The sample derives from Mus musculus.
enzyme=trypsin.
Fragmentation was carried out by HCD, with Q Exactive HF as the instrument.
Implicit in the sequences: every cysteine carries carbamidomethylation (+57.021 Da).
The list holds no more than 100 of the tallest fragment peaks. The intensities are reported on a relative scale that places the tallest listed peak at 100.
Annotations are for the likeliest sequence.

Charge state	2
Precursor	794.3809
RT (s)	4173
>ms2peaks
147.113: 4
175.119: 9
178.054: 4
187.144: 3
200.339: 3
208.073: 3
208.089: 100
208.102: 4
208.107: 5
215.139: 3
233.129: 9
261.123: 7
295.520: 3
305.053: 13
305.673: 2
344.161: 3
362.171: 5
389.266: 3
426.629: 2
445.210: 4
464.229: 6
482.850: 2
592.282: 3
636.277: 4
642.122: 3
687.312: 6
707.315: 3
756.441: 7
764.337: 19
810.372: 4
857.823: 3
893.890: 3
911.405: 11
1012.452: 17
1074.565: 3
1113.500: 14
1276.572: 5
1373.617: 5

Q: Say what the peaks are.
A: 175.119 y1, 187.144 a2, 215.139 b2, 344.161 int(TPY-H2O), 362.171 int(TPY), 464.229 y4, 636.277 y6, 687.312 y13 2+, 707.315 y7, 764.337 y8, 911.405 y9, 1012.452 y10, 1113.500 y11, 1276.572 y12, 1373.617 y13

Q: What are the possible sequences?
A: {"LTPYTTFGAGDMASR": "confident"}

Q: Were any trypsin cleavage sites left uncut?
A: No.

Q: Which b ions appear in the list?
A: b2.